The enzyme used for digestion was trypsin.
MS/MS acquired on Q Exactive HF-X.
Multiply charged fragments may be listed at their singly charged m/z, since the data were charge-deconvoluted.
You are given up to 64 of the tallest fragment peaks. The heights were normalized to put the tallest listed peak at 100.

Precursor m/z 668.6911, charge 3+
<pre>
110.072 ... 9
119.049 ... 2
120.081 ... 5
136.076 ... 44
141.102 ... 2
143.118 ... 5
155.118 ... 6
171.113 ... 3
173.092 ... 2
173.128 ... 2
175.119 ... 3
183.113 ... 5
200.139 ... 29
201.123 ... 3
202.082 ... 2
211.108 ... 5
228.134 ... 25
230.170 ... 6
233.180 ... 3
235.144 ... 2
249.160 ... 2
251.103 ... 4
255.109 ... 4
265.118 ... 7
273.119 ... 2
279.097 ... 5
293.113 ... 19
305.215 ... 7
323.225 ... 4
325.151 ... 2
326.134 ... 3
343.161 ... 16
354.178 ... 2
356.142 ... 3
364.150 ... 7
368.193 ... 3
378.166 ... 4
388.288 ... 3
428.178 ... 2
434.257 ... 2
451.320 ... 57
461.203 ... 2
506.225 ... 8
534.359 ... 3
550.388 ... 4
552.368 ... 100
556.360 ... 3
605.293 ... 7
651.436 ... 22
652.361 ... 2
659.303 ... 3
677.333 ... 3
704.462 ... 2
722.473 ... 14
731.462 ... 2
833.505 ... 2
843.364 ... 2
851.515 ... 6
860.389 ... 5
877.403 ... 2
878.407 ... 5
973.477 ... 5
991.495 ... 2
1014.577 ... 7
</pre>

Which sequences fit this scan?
{"NLDYVANSIYEAVTK(+304.21)": "99%"}

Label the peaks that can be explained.
imm(Y) (136.076), int. VA-28 (143.118), int. VA (171.113), int. SI-28 (173.128), int. SI-18 (183.113), a2 (200.139), int. SI (201.123), int. NS (202.082), b2-17 (211.108), b2 (228.134), int. DY-28 (251.103), int. ANS-18 (255.109), int. YE-28 (265.118), int. ANS (273.119), int. DY (279.097), int. YE (293.113), whole tag (305.215), b3-18 (325.151), b3-17 (326.134), b3 (343.161), int. YEA (364.150), int. DYV (378.166), y1 (451.320), b4 (506.225), y2-18 (534.359), y2 (552.368), b5 (605.293), y3 (651.436), b6-17 (659.303), y4-18 (704.462), y4 (722.473), y5-18 (833.505), y5 (851.515), b8 (877.403), y6 (1014.577)

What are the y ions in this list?
y1, y2, y3, y4, y5 and y6.